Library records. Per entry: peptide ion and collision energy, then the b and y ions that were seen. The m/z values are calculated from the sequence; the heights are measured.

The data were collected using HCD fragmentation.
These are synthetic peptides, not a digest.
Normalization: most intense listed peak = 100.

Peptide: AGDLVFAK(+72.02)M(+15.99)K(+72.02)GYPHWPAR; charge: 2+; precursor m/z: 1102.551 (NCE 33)
129.066 [3] <b2>
175.119 [26] <y1>
244.093 [47] <b3>
246.156 [4] <y2>
343.209 [100] <y3>
357.177 [36] <b4>
456.245 [15] <b5>
529.288 [29] <y4>
603.314 [5] <b6>
666.347 [6] <y5>
674.351 [6] <b7>
763.400 [84] <y6>
769.882 [3] <b13++>
874.467 [5] <b8>
926.463 [13] <y7>
983.485 [27] <y8>
1183.601 [16] <y9>
1330.636 [7] <y10>
1530.752 [4] <y11>
1748.858 [5] <y13>

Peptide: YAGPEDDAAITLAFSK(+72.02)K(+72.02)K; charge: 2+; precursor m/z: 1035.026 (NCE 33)
147.113 [31] <y1>
235.108 [17] <b2>
292.129 [11] <b3>
347.229 [77] <y2>
547.345 [35] <y3>
634.377 [56] <y4>
781.445 [58] <y5>
852.483 [54] <y6>
965.567 [31] <y7>
1066.614 [100] <y8>
1179.698 [60] <y9>
1250.735 [44] <y10>
1321.773 [21] <y11>
1551.826 [21] <y13>

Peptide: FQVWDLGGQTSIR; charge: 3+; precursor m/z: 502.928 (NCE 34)
175.119 [100] <y1>
288.203 [11] <y2>
375.235 [39] <y3>
476.283 [30] <y4>
604.341 [19] <y5>
616.325 [7] <y11++>
680.354 [35] <y12++>

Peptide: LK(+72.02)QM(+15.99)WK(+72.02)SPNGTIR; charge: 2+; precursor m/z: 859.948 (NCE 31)
175.119 [55] <y1>
288.203 [16] <y2>
314.207 [53] <b2>
329.188 [24] <y6++>
389.251 [6] <y3>
442.266 [38] <b3>
446.272 [12] <y4>
560.315 [5] <y5>
589.301 [12] <b4>
637.316 [5] <b9++>
657.368 [84] <y6>
703.348 [4] <y11++>
744.400 [100] <y7>
775.381 [4] <b5>
803.406 [1] <y12++>
944.516 [59] <y8>
975.497 [3] <b6>
1062.529 [2] <b7>
1130.595 [34] <y9>
1277.631 [15] <y10>
1405.689 [14] <y11>

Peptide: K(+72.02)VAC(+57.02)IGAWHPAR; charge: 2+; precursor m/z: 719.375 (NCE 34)
175.119 [18] <y1>
246.156 [3] <y2>
300.192 [38] <b2>
343.209 [74] <y3>
371.229 [38] <b3>
397.706 [1] <y7++>
480.268 [28] <y4>
666.347 [22] <y5>
701.365 [2] <b6>
737.384 [15] <y6>
794.406 [100] <y7>
907.490 [43] <y8>
1237.626 [2] <y11>

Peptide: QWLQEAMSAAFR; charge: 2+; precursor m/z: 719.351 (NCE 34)
175.119 [39] <y1>
315.145 [17] <b2>
322.187 [7] <y2>
393.224 [9] <y3>
428.229 [25] <b3>
464.262 [10] <y4>
551.294 [24] <y5>
682.334 [30] <y6>
753.371 [69] <y7>
882.414 [75] <y8>
1010.472 [92] <y9>
1123.556 [100] <y10>

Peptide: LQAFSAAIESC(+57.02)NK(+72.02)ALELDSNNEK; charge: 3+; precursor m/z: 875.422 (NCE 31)
147.113 [32] <y1>
242.150 [86] <b2>
313.187 [37] <b3>
390.198 [58] <y3>
460.255 [2] <b4>
504.241 [25] <y4>
531.259 [17] <y9++>
547.287 [3] <b5>
591.273 [40] <y5>
618.325 [16] <b6>
689.362 [39] <b7>
706.300 [52] <y6>
802.446 [2] <b8>
819.384 [52] <y7>
931.488 [2] <b9>
948.427 [76] <y8>
959.983 [2] <b17++>
968.452 [3] <y16++>
1018.520 [2] <b10>
1039.489 [6] <y18++>
1061.511 [100] <y9>
1083.005 [14] <y19++>
1118.034 [3] <b20++>
1132.548 [55] <y10>
1192.058 [11] <y21++>
1332.664 [7] <y11>
1606.738 [12] <y13>

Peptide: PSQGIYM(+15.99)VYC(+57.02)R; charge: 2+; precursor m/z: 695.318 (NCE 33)
175.119 [100] <y1>
185.092 [51] <b2>
313.151 [29] <b3>
370.172 [85] <b4>
483.256 [20] <b5>
646.320 [5] <b6>
1077.486 [29] <y8>
1205.544 [6] <y9>

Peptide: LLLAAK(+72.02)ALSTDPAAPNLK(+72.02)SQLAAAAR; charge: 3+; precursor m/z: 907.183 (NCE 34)
175.119 [21] <y1>
227.175 [22] <b2>
246.156 [7] <y2>
317.193 [11] <y3>
340.259 [7] <b3>
388.230 [16] <y4>
411.297 [5] <b4>
459.267 [17] <y5>
482.334 [8] <b5>
572.352 [18] <y6>
656.373 [39] <y12++>
682.450 [16] <b6>
691.891 [6] <y13++>
700.410 [13] <y7>
753.487 [27] <b7>
787.442 [69] <y8>
866.571 [14] <b8>
953.603 [5] <b9>
987.558 [50] <y9>
1100.642 [20] <y10>
1169.678 [7] <b11>
1214.685 [15] <y11>
1311.738 [100] <y12>
1382.775 [7] <y13>
1550.865 [7] <y15>

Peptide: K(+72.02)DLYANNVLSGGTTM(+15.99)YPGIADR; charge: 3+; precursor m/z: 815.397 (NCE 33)
175.119 [91] <y1>
290.146 [16] <y2>
361.183 [27] <y3>
531.289 [20] <y5>
628.341 [100] <y6>
791.405 [32] <y7>
938.440 [17] <y8>
1039.488 [19] <y9>
1197.557 [16] <y11>
1254.578 [20] <y12>
1341.610 [30] <y13>
1454.694 [27] <y14>

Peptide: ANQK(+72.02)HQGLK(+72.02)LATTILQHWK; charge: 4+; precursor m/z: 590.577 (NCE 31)
147.113 [68] <y1>
186.087 [71] <b2>
314.146 [11] <b3>
333.192 [66] <y2>
356.200 [33] <y5++>
404.236 [15] <y10+++>
412.742 [14] <y6++>
418.704 [3] <b7++>
421.567 [10] <b10+++>
463.266 [17] <y7++>
470.251 [81] <y3>
470.942 [18] <y11+++>
475.246 [3] <b8++>
513.790 [20] <y8++>
514.262 [14] <b4>
549.309 [34] <y9++>
570.330 [14] <y14+++>
575.304 [81] <b9++>
598.310 [60] <y4>
605.851 [31] <y10++>
616.016 [14] <y15+++>
631.846 [64] <b10++>
651.321 [5] <b5>
682.721 [15] <y16+++>
705.909 [1] <y11++>
711.394 [100] <y5>
763.422 [8] <y18+++>
824.478 [59] <y6>
836.401 [3] <b7>
881.497 [8] <b15++>
923.520 [37] <y15++>
925.525 [57] <y7>
949.485 [47] <b8>
1026.573 [62] <y8>
1097.610 [25] <y9>
1149.601 [5] <b9>
1210.694 [9] <y10>

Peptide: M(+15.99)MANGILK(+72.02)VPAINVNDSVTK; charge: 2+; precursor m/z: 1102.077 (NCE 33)
147.113 [3] <y1>
248.160 [3] <y2>
279.083 [13] <b2>
350.120 [13] <b3>
434.261 [6] <y4>
464.163 [3] <b4>
521.185 [9] <b5>
549.288 [3] <y5>
634.269 [5] <b6>
663.331 [13] <y6>
747.353 [2] <b7>
762.399 [8] <y7>
876.442 [13] <y8>
947.469 [2] <b8>
989.526 [6] <y9>
1046.537 [2] <b9>
1060.563 [3] <y10>
1157.616 [100] <y11>
1256.684 [24] <y12>
1456.801 [12] <y13>
1569.885 [14] <y14>
1654.865 [2] <b15>
1739.990 [2] <y16>

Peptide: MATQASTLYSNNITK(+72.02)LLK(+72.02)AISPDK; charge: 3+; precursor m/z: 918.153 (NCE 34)
147.113 [15] <y1>
203.085 [14] <b2>
262.140 [16] <y2>
304.133 [5] <b3>
359.193 [70] <y3>
432.191 [8] <b4>
446.225 [100] <y4>
472.277 [8] <y8++>
503.228 [10] <b5>
559.309 [15] <y5>
630.346 [34] <y6>
804.392 [8] <b8>
830.462 [40] <y7>
943.546 [32] <y8>
967.455 [7] <b9>
1056.630 [28] <y9>
1256.746 [13] <y10>
1282.573 [6] <b12>
1357.794 [36] <y11>
1395.657 [7] <b13>
1470.878 [5] <y12>

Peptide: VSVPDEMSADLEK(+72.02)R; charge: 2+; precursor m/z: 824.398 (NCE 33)
175.119 [100] <y1>
187.108 [56] <b2>
375.235 [15] <y2>
617.362 [12] <y4>
681.814 [23] <y11++>
732.389 [33] <y5>
803.426 [23] <y6>
890.458 [41] <y7>
1265.568 [22] <y10>
1362.621 [41] <y11>